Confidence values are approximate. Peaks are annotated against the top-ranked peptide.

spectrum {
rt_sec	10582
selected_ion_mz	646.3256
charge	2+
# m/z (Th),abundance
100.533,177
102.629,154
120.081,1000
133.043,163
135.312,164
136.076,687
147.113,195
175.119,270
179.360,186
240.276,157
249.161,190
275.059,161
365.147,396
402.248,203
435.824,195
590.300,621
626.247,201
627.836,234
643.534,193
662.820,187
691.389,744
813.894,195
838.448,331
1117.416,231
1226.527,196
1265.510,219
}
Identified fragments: 175.12 y1; 402.25 y3; 691.39 y6; 838.45 y7; 365.15 b4-H2O; 120.08 imm. F
Call: (pyro)-QPSSAFAAFLNR, 0.90
Mods: cyclisation to pyroglutamate on the N-terminus; Molecular formula: C59H86N16O17; Theoretical neutral mass: 1290.6357 Da; Mass error: +0.7 ppm; Bonds covered: 4 of 11; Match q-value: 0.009

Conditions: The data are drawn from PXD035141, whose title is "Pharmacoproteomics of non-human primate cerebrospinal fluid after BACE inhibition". Species sampled: Macaca mulatta. Sample conditions: material: cerebrospinal fluid. Protein digestion was performed with trypsin. Spectra were recorded on Q Exactive using HCD fragmentation.